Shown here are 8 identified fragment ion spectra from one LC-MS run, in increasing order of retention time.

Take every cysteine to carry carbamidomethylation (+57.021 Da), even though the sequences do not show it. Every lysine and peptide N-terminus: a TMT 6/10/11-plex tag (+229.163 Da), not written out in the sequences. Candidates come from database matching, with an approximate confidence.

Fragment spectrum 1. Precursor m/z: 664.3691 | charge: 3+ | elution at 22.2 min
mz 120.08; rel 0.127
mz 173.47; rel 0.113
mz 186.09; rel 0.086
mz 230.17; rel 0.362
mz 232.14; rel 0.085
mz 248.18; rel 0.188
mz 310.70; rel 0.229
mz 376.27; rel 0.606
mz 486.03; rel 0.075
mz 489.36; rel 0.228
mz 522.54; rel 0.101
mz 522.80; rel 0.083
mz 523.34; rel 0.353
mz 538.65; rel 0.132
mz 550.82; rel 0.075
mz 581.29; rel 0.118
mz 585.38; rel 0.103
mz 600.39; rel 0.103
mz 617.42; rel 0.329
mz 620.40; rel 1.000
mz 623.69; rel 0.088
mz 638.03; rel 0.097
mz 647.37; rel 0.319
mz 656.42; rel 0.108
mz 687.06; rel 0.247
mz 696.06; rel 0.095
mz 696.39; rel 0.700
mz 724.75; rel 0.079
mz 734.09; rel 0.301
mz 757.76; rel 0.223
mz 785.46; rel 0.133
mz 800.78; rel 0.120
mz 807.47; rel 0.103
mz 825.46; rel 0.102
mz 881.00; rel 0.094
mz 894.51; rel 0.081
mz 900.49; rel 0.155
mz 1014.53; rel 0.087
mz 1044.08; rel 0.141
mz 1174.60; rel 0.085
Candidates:
- LIEAEDNM[Oxidation]NVQLK | 0.99
Peak labels:
mz 120.08; rel 0.127; label n/a
mz 173.47; rel 0.113; label n/a
mz 186.09; rel 0.086; label n/a
mz 230.17; rel 0.362; label whole tag
mz 232.14; rel 0.085; label n/a
mz 248.18; rel 0.188; label n/a
mz 310.70; rel 0.229; label n/a
mz 376.27; rel 0.606; label y1
mz 486.03; rel 0.075; label n/a
mz 489.36; rel 0.228; label y2
mz 522.54; rel 0.101; label n/a
mz 522.80; rel 0.083; label n/a
mz 523.34; rel 0.353; label n/a
mz 538.65; rel 0.132; label n/a
mz 550.82; rel 0.075; label n/a
mz 581.29; rel 0.118; label n/a
mz 585.38; rel 0.103; label b3
mz 600.39; rel 0.103; label y3-NH3
mz 617.42; rel 0.329; label y3
mz 620.40; rel 1.000; label n/a
mz 623.69; rel 0.088; label n/a
mz 638.03; rel 0.097; label n/a
mz 647.37; rel 0.319; label n/a
mz 656.42; rel 0.108; label b4
mz 687.06; rel 0.247; label n/a
mz 696.06; rel 0.095; label n/a
mz 696.39; rel 0.700; label n/a
mz 724.75; rel 0.079; label n/a
mz 734.09; rel 0.301; label n/a
mz 757.76; rel 0.223; label n/a
mz 785.46; rel 0.133; label b5
mz 800.78; rel 0.120; label n/a
mz 807.47; rel 0.103; label n/a
mz 825.46; rel 0.102; label n/a
mz 881.00; rel 0.094; label n/a
mz 894.51; rel 0.081; label n/a
mz 900.49; rel 0.155; label b6
mz 1014.53; rel 0.087; label b7
mz 1044.08; rel 0.141; label n/a
mz 1174.60; rel 0.085; label n/a

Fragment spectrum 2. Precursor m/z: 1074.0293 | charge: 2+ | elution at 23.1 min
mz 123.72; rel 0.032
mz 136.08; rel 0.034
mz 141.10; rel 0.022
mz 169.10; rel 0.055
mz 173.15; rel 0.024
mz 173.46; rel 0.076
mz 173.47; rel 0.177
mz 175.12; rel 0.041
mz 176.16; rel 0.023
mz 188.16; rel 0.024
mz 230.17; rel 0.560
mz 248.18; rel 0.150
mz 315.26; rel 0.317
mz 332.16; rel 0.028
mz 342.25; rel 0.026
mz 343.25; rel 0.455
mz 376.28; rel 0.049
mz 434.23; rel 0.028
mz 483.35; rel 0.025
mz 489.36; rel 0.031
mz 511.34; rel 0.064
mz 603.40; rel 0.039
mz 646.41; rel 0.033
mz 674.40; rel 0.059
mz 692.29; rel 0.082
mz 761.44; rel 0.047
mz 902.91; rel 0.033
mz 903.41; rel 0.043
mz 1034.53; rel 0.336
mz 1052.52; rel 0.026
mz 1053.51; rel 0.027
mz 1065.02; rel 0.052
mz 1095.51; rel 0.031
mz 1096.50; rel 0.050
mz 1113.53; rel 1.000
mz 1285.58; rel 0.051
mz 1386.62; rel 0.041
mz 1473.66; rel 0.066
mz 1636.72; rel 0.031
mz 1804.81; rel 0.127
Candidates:
- LPAYSTGDPNSFAYSTAR | 0.90
Peak labels:
mz 123.72; rel 0.032; label n/a
mz 136.08; rel 0.034; label immonium Y
mz 141.10; rel 0.022; label int. PA-CO
mz 169.10; rel 0.055; label int. PA
mz 173.15; rel 0.024; label n/a
mz 173.46; rel 0.076; label n/a
mz 173.47; rel 0.177; label n/a
mz 175.12; rel 0.041; label y1
mz 176.16; rel 0.023; label n/a
mz 188.16; rel 0.024; label n/a
mz 230.17; rel 0.560; label whole tag
mz 248.18; rel 0.150; label n/a
mz 315.26; rel 0.317; label a1
mz 332.16; rel 0.028; label int. PAY
mz 342.25; rel 0.026; label n/a
mz 343.25; rel 0.455; label b1
mz 376.28; rel 0.049; label n/a
mz 434.23; rel 0.028; label y4
mz 483.35; rel 0.025; label a3
mz 489.36; rel 0.031; label n/a
mz 511.34; rel 0.064; label b3
mz 603.40; rel 0.039; label n/a
mz 646.41; rel 0.033; label a4
mz 674.40; rel 0.059; label b4
mz 692.29; rel 0.082; label n/a
mz 761.44; rel 0.047; label b5
mz 902.91; rel 0.033; label y17++
mz 903.41; rel 0.043; label y17++ isotope
mz 1034.53; rel 0.336; label b8
mz 1052.52; rel 0.026; label n/a
mz 1053.51; rel 0.027; label n/a
mz 1065.02; rel 0.052; label p-H2O++
mz 1095.51; rel 0.031; label y10-H2O
mz 1096.50; rel 0.050; label y10-NH3
mz 1113.53; rel 1.000; label y10
mz 1285.58; rel 0.051; label y12
mz 1386.62; rel 0.041; label y13
mz 1473.66; rel 0.066; label y14
mz 1636.72; rel 0.031; label y15
mz 1804.81; rel 0.127; label y17

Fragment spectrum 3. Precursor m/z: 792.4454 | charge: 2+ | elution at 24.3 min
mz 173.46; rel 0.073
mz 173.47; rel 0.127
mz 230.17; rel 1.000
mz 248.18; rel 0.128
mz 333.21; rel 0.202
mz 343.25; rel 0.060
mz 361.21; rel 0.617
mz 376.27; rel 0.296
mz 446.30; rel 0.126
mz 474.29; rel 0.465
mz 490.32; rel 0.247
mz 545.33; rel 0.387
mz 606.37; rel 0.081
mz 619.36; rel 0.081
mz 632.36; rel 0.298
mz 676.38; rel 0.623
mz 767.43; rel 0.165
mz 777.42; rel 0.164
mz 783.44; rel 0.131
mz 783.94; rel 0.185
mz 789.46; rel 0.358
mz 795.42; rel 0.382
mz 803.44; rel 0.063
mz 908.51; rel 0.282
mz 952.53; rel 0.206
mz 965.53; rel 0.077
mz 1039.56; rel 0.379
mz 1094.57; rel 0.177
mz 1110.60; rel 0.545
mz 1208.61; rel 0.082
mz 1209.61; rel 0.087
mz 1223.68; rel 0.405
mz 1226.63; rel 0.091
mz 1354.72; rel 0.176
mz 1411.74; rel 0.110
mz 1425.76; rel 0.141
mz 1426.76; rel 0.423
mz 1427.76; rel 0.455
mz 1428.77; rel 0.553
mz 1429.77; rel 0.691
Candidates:
- MIASYIGENK | 0.99
Peak labels:
mz 173.46; rel 0.073; label n/a
mz 173.47; rel 0.127; label n/a
mz 230.17; rel 1.000; label whole tag
mz 248.18; rel 0.128; label n/a
mz 333.21; rel 0.202; label a1
mz 343.25; rel 0.060; label n/a
mz 361.21; rel 0.617; label b1
mz 376.27; rel 0.296; label y1
mz 446.30; rel 0.126; label a2
mz 474.29; rel 0.465; label b2
mz 490.32; rel 0.247; label y2
mz 545.33; rel 0.387; label b3
mz 606.37; rel 0.081; label n/a
mz 619.36; rel 0.081; label y3
mz 632.36; rel 0.298; label b4
mz 676.38; rel 0.623; label y4
mz 767.43; rel 0.165; label a5
mz 777.42; rel 0.164; label b5-H2O
mz 783.44; rel 0.131; label p-H2O++
mz 783.94; rel 0.185; label p-NH3++
mz 789.46; rel 0.358; label y5
mz 795.42; rel 0.382; label b5
mz 803.44; rel 0.063; label n/a
mz 908.51; rel 0.282; label b6
mz 952.53; rel 0.206; label y6
mz 965.53; rel 0.077; label b7
mz 1039.56; rel 0.379; label y7
mz 1094.57; rel 0.177; label b8
mz 1110.60; rel 0.545; label y8
mz 1208.61; rel 0.082; label b9
mz 1209.61; rel 0.087; label b9 isotope
mz 1223.68; rel 0.405; label y9
mz 1226.63; rel 0.091; label n/a
mz 1354.72; rel 0.176; label n/a
mz 1411.74; rel 0.110; label n/a
mz 1425.76; rel 0.141; label n/a
mz 1426.76; rel 0.423; label n/a
mz 1427.76; rel 0.455; label n/a
mz 1428.77; rel 0.553; label n/a
mz 1429.77; rel 0.691; label n/a

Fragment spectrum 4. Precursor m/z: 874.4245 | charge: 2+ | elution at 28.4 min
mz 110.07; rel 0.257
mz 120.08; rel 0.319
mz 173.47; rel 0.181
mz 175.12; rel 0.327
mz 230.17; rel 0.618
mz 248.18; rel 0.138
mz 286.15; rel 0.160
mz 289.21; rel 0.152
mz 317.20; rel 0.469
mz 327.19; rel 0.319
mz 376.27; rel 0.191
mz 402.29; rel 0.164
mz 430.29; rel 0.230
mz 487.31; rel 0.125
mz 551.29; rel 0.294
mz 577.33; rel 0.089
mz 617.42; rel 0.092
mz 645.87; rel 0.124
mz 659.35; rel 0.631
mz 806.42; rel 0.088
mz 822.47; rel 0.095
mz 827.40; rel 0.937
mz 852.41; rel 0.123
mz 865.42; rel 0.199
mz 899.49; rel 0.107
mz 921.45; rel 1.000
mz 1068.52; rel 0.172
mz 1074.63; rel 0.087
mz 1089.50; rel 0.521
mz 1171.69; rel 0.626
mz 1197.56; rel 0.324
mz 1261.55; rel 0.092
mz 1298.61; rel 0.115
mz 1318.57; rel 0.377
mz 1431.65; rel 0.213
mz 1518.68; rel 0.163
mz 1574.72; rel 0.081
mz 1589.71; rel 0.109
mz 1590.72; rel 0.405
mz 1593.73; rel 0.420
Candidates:
- SIGGDFDFETFQR | 0.99
Peak labels:
mz 110.07; rel 0.257; label n/a
mz 120.08; rel 0.319; label immonium F
mz 173.47; rel 0.181; label n/a
mz 175.12; rel 0.327; label y1
mz 230.17; rel 0.618; label whole tag
mz 248.18; rel 0.138; label n/a
mz 286.15; rel 0.160; label y2-NH3
mz 289.21; rel 0.152; label a1
mz 317.20; rel 0.469; label b1
mz 327.19; rel 0.319; label n/a
mz 376.27; rel 0.191; label n/a
mz 402.29; rel 0.164; label a2
mz 430.29; rel 0.230; label b2
mz 487.31; rel 0.125; label b3
mz 551.29; rel 0.294; label y4
mz 577.33; rel 0.089; label n/a
mz 617.42; rel 0.092; label n/a
mz 645.87; rel 0.124; label n/a
mz 659.35; rel 0.631; label b5
mz 806.42; rel 0.088; label b6
mz 822.47; rel 0.095; label n/a
mz 827.40; rel 0.937; label y6
mz 852.41; rel 0.123; label n/a
mz 865.42; rel 0.199; label p-H2O++
mz 899.49; rel 0.107; label n/a
mz 921.45; rel 1.000; label b7
mz 1068.52; rel 0.172; label b8
mz 1074.63; rel 0.087; label n/a
mz 1089.50; rel 0.521; label y8
mz 1171.69; rel 0.626; label n/a
mz 1197.56; rel 0.324; label b9
mz 1261.55; rel 0.092; label y10
mz 1298.61; rel 0.115; label b10
mz 1318.57; rel 0.377; label y11
mz 1431.65; rel 0.213; label y12
mz 1518.68; rel 0.163; label n/a
mz 1574.72; rel 0.081; label n/a
mz 1589.71; rel 0.109; label n/a
mz 1590.72; rel 0.405; label n/a
mz 1593.73; rel 0.420; label n/a

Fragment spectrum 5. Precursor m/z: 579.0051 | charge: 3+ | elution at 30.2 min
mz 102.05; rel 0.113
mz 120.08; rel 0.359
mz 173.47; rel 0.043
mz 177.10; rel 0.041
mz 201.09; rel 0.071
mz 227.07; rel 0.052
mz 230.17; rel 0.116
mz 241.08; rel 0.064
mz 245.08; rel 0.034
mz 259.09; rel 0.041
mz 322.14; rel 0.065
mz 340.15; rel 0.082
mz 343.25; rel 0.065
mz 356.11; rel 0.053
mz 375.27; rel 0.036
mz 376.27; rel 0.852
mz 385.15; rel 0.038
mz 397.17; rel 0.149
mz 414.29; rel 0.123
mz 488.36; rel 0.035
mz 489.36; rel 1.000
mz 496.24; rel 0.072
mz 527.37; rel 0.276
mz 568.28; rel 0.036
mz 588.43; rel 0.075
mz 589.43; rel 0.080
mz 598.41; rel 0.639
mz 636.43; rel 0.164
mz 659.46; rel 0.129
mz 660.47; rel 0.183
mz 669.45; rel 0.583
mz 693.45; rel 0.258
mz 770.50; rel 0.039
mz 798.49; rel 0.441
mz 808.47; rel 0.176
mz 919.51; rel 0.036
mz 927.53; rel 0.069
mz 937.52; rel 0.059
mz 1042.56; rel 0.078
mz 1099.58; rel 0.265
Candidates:
- IALAAEEDGFLK | 0.99
Peak labels:
mz 102.05; rel 0.113; label immonium E
mz 120.08; rel 0.359; label immonium F
mz 173.47; rel 0.043; label n/a
mz 177.10; rel 0.041; label n/a
mz 201.09; rel 0.071; label int. AE
mz 227.07; rel 0.052; label int. ED-H2O
mz 230.17; rel 0.116; label whole tag
mz 241.08; rel 0.064; label int. EE-H2O
mz 245.08; rel 0.034; label int. ED
mz 259.09; rel 0.041; label int. EE
mz 322.14; rel 0.065; label n/a
mz 340.15; rel 0.082; label n/a
mz 343.25; rel 0.065; label b1
mz 356.11; rel 0.053; label n/a
mz 375.27; rel 0.036; label n/a
mz 376.27; rel 0.852; label y1
mz 385.15; rel 0.038; label n/a
mz 397.17; rel 0.149; label n/a
mz 414.29; rel 0.123; label b2
mz 488.36; rel 0.035; label n/a
mz 489.36; rel 1.000; label y2
mz 496.24; rel 0.072; label n/a
mz 527.37; rel 0.276; label b3
mz 568.28; rel 0.036; label n/a
mz 588.43; rel 0.075; label n/a
mz 589.43; rel 0.080; label n/a
mz 598.41; rel 0.639; label b4
mz 636.43; rel 0.164; label y3
mz 659.46; rel 0.129; label n/a
mz 660.47; rel 0.183; label n/a
mz 669.45; rel 0.583; label b5
mz 693.45; rel 0.258; label y4
mz 770.50; rel 0.039; label a6
mz 798.49; rel 0.441; label b6
mz 808.47; rel 0.176; label y5
mz 919.51; rel 0.036; label y6-H2O
mz 927.53; rel 0.069; label b7
mz 937.52; rel 0.059; label y6
mz 1042.56; rel 0.078; label b8
mz 1099.58; rel 0.265; label b9

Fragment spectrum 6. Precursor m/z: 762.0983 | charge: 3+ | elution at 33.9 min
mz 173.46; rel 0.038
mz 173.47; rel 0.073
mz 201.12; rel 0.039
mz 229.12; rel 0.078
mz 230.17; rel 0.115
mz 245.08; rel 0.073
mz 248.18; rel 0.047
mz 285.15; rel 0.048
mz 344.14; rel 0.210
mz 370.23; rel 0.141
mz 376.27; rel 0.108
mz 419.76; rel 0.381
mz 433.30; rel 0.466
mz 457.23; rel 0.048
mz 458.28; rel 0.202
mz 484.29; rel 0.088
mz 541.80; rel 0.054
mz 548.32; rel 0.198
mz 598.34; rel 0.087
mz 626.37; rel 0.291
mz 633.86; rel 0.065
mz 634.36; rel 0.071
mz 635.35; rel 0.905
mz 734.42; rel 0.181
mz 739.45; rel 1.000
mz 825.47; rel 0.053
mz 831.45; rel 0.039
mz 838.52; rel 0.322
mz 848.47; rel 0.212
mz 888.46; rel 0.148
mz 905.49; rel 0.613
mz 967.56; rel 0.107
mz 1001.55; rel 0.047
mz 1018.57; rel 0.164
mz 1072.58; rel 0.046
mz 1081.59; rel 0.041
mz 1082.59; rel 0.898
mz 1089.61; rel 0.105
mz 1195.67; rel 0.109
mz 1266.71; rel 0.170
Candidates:
- LDPALVEDIALGNVSDGK | 0.99
Peak labels:
mz 173.46; rel 0.038; label n/a
mz 173.47; rel 0.073; label n/a
mz 201.12; rel 0.039; label int. VE-CO
mz 229.12; rel 0.078; label int. VE
mz 230.17; rel 0.115; label whole tag
mz 245.08; rel 0.073; label int. ED
mz 248.18; rel 0.047; label n/a
mz 285.15; rel 0.048; label int. LGN
mz 344.14; rel 0.210; label int. VED
mz 370.23; rel 0.141; label n/a
mz 376.27; rel 0.108; label y1
mz 419.76; rel 0.381; label n/a
mz 433.30; rel 0.466; label y2
mz 457.23; rel 0.048; label int. LVED
mz 458.28; rel 0.202; label b2
mz 484.29; rel 0.088; label n/a
mz 541.80; rel 0.054; label n/a
mz 548.32; rel 0.198; label y3
mz 598.34; rel 0.087; label n/a
mz 626.37; rel 0.291; label b4
mz 633.86; rel 0.065; label n/a
mz 634.36; rel 0.071; label n/a
mz 635.35; rel 0.905; label y4
mz 734.42; rel 0.181; label y5
mz 739.45; rel 1.000; label b5
mz 825.47; rel 0.053; label n/a
mz 831.45; rel 0.039; label y6-NH3
mz 838.52; rel 0.322; label b6
mz 848.47; rel 0.212; label y6
mz 888.46; rel 0.148; label y7-NH3
mz 905.49; rel 0.613; label y7
mz 967.56; rel 0.107; label b7
mz 1001.55; rel 0.047; label y8-NH3
mz 1018.57; rel 0.164; label y8
mz 1072.58; rel 0.046; label y9-NH3
mz 1081.59; rel 0.041; label n/a
mz 1082.59; rel 0.898; label b8
mz 1089.61; rel 0.105; label y9
mz 1195.67; rel 0.109; label b9
mz 1266.71; rel 0.170; label b10

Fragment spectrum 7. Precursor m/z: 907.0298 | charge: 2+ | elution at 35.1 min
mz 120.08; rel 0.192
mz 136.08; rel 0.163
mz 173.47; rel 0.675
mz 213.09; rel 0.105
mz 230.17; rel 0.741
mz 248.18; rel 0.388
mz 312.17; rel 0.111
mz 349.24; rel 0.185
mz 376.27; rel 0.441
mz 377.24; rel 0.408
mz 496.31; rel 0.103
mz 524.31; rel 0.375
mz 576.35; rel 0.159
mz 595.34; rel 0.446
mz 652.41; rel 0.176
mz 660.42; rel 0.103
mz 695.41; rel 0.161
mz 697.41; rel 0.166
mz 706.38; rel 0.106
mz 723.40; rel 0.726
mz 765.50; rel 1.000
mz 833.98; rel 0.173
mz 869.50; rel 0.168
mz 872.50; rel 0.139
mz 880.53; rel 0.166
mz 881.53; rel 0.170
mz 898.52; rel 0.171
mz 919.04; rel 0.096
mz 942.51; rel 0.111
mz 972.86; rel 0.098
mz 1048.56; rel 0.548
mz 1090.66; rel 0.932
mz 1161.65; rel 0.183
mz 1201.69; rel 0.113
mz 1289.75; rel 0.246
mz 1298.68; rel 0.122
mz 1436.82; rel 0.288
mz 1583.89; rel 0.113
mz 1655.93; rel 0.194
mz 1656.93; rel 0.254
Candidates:
- FFAQPIDIPLLGPR | 0.99
Peak labels:
mz 120.08; rel 0.192; label immonium F
mz 136.08; rel 0.163; label n/a
mz 173.47; rel 0.675; label n/a
mz 213.09; rel 0.105; label n/a
mz 230.17; rel 0.741; label whole tag
mz 248.18; rel 0.388; label n/a
mz 312.17; rel 0.111; label y3-NH3
mz 349.24; rel 0.185; label a1
mz 376.27; rel 0.441; label n/a
mz 377.24; rel 0.408; label b1
mz 496.31; rel 0.103; label a2
mz 524.31; rel 0.375; label b2
mz 576.35; rel 0.159; label n/a
mz 595.34; rel 0.446; label b3
mz 652.41; rel 0.176; label y6
mz 660.42; rel 0.103; label n/a
mz 695.41; rel 0.161; label a4
mz 697.41; rel 0.166; label n/a
mz 706.38; rel 0.106; label n/a
mz 723.40; rel 0.726; label b4
mz 765.50; rel 1.000; label y7
mz 833.98; rel 0.173; label n/a
mz 869.50; rel 0.168; label n/a
mz 872.50; rel 0.139; label n/a
mz 880.53; rel 0.166; label y8
mz 881.53; rel 0.170; label y8 isotope
mz 898.52; rel 0.171; label p-NH3++
mz 919.04; rel 0.096; label n/a
mz 942.51; rel 0.111; label n/a
mz 972.86; rel 0.098; label n/a
mz 1048.56; rel 0.548; label b7
mz 1090.66; rel 0.932; label y10
mz 1161.65; rel 0.183; label b8
mz 1201.69; rel 0.113; label y11-NH3
mz 1289.75; rel 0.246; label y12
mz 1298.68; rel 0.122; label n/a
mz 1436.82; rel 0.288; label y13
mz 1583.89; rel 0.113; label n/a
mz 1655.93; rel 0.194; label n/a
mz 1656.93; rel 0.254; label n/a

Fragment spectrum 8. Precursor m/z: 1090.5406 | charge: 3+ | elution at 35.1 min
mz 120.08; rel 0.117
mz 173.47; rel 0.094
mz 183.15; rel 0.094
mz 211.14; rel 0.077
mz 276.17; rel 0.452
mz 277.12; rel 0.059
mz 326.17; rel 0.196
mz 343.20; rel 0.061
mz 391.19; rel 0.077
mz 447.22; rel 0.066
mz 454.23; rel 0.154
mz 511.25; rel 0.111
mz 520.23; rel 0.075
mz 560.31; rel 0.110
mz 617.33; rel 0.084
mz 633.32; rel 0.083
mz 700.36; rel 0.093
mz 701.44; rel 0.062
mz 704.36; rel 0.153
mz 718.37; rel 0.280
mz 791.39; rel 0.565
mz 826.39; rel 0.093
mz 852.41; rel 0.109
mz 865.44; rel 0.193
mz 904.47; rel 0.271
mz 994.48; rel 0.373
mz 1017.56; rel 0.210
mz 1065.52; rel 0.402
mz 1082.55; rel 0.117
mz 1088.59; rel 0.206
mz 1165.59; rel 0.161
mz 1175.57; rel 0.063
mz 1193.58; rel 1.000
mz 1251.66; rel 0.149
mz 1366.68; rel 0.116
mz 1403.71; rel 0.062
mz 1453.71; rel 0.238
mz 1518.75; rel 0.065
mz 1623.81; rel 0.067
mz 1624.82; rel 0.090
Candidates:
- GCIGTFEAQPLDQGLSDYALISALEDTR | 0.99
Peak labels:
mz 120.08; rel 0.117; label immonium F
mz 173.47; rel 0.094; label n/a
mz 183.15; rel 0.094; label int. PL-CO
mz 211.14; rel 0.077; label int. PL
mz 276.17; rel 0.452; label y2
mz 277.12; rel 0.059; label int. FE
mz 326.17; rel 0.196; label int. PLD
mz 343.20; rel 0.061; label n/a
mz 391.19; rel 0.077; label y3
mz 447.22; rel 0.066; label b2
mz 454.23; rel 0.154; label int. QPLD
mz 511.25; rel 0.111; label int. PLDQG
mz 520.23; rel 0.075; label y4
mz 560.31; rel 0.110; label b3
mz 617.33; rel 0.084; label b4
mz 633.32; rel 0.083; label y5
mz 700.36; rel 0.093; label b5-H2O
mz 701.44; rel 0.062; label n/a
mz 704.36; rel 0.153; label y6
mz 718.37; rel 0.280; label b5
mz 791.39; rel 0.565; label y7
mz 826.39; rel 0.093; label n/a
mz 852.41; rel 0.109; label n/a
mz 865.44; rel 0.193; label b6
mz 904.47; rel 0.271; label y8
mz 994.48; rel 0.373; label b7
mz 1017.56; rel 0.210; label y9
mz 1065.52; rel 0.402; label b8
mz 1082.55; rel 0.117; label n/a
mz 1088.59; rel 0.206; label y10
mz 1165.59; rel 0.161; label a9
mz 1175.57; rel 0.063; label b9-H2O
mz 1193.58; rel 1.000; label b9
mz 1251.66; rel 0.149; label y11
mz 1366.68; rel 0.116; label y12
mz 1403.71; rel 0.062; label b11
mz 1453.71; rel 0.238; label y13
mz 1518.75; rel 0.065; label b12
mz 1623.81; rel 0.067; label y15
mz 1624.82; rel 0.090; label y15 isotope

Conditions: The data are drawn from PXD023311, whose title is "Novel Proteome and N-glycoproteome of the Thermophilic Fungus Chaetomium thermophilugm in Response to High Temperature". The sample derives from Thermochaetoides thermophila. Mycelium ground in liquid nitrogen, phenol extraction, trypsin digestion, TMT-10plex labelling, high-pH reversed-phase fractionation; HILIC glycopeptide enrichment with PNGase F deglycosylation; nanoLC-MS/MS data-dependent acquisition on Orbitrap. Sample conditions: strain: CGMCC 3.17990; material: mycelium; medium: CCM medium; time: 3 days growth; temperature: 30, 50 and 55 °C mixed in one TMT set; fraction: 14. Digestion enzyme: trypsin. Fragmentation by HCD; spectra measured on Q Exactive Plus.